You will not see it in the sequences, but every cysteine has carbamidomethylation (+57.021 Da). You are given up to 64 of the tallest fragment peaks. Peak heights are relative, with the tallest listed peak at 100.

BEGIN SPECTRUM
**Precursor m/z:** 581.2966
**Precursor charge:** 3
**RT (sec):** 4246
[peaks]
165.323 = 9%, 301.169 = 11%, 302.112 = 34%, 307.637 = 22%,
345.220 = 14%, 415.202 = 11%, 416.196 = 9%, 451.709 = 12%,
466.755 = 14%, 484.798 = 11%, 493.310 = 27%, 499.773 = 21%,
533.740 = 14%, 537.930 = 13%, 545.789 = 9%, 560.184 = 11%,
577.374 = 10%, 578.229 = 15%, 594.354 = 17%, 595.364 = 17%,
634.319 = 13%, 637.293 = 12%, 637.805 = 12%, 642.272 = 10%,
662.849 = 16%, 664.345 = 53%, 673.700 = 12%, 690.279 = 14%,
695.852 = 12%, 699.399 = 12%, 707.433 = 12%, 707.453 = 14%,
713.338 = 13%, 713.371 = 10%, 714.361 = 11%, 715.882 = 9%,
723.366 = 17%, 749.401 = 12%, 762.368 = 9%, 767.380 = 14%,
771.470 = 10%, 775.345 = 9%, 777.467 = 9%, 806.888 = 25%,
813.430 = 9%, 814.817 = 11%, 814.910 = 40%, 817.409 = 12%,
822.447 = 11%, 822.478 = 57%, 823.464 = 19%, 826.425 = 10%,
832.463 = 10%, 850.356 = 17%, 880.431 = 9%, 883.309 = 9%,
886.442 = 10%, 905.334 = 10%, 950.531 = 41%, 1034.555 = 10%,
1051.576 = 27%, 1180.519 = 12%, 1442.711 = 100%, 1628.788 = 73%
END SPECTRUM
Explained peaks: int(WD) (302.112), y_6-H2O(2+) (345.220), b_3 (415.202), y_8-H2O(2+) (466.755), y_4 (493.310), y_5 (594.354), y_11(2+) (664.345), y_6 (707.453), y_12-NH3(2+) (713.338), y_13(2+) (814.910), y_7 (822.478), y_8 (950.531), y_9-NH3 (1034.555), y_9 (1051.576), y_12 (1442.711), y_13 (1628.788)
First choice: IWDFETQDLTFAKK
ID confidence: 0.99
Modified residues: none; Chemical formula: C82H120N18O24; Calculated mass: 1740.8723 Da; Share of listed intensity explained: 48%; Bonds covered: 9 of 13; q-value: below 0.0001; Observed mass: 1740.868 Da

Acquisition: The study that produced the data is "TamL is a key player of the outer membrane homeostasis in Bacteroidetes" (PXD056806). Source species: Flavobacterium johnsoniae. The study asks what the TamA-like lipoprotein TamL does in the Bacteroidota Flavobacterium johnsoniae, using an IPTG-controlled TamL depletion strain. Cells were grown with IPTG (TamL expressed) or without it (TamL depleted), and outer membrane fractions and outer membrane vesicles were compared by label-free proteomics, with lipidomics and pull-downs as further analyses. Conditions of this sample: medium: CYE medium. The proteins underwent trypsin digestion. The instrument was timsTOF Pro.